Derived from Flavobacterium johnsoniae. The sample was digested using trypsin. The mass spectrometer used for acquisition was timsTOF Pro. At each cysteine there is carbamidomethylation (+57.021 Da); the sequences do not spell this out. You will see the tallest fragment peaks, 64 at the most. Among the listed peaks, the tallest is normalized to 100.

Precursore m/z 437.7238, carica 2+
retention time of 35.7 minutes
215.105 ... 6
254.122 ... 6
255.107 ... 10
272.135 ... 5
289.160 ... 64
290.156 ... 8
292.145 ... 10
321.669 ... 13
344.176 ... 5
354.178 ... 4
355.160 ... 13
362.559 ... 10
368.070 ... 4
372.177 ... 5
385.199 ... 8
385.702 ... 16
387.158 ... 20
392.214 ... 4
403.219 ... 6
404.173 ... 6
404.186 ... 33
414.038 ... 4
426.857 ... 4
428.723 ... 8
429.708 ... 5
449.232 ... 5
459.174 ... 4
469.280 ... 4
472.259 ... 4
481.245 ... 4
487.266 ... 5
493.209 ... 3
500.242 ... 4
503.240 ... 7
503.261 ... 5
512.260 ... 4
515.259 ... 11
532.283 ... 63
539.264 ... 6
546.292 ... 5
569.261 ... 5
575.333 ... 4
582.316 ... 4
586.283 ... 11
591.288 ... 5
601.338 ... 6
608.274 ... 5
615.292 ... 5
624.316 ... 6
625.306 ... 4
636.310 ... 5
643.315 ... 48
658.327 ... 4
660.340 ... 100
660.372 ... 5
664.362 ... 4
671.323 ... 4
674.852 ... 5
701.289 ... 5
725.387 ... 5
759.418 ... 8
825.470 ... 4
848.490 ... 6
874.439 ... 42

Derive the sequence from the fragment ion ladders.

The precursor ion (m/z 437.7238, charge 2+) has a neutral mass of 873.433 Da.

Start at 19.018 (water plus a proton) and follow the y series from the C-terminus:
y2 289.160: +270.142 = a gap, perhaps N + R
y3 404.186: +115.026 = D
y4 532.283: +128.097 = K
y5 660.340: +128.057 = Q
y6 759.418: +99.078 = V
Difference between MH+ and the last y ion: 115.02 = D

Series: b; read from: N-terminus; start: a proton (1.007):
b2 215.105: +214.098 = a gap, perhaps D + V
b ion 586.283: +371.178 = residues not identified by this step
What is left from the last b ion to MH+ less water: 270.15 = a gap, perhaps N + R

From these steps alone: DVQKD[270.142].

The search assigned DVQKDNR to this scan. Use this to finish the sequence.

270.142 Da is NR, whose residues add up to 270.144.
The whole peptide comes to 873.430 Da, against 873.433 measured.

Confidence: very strong
Peak annotations:
y2 +NR	289.160
y3 +D	404.186
y4 +K	532.283
y5 +Q	660.340
y6 +V	759.418
b2 +DV	215.105
b5 +QKD	586.283
y2-NH3	272.135
y3-NH3	387.158
y4-NH3	515.259
y5-NH3	643.315
y5-H2O^2	321.669
b5-NH3	569.261
prec-H2O^2	428.723
prec	874.439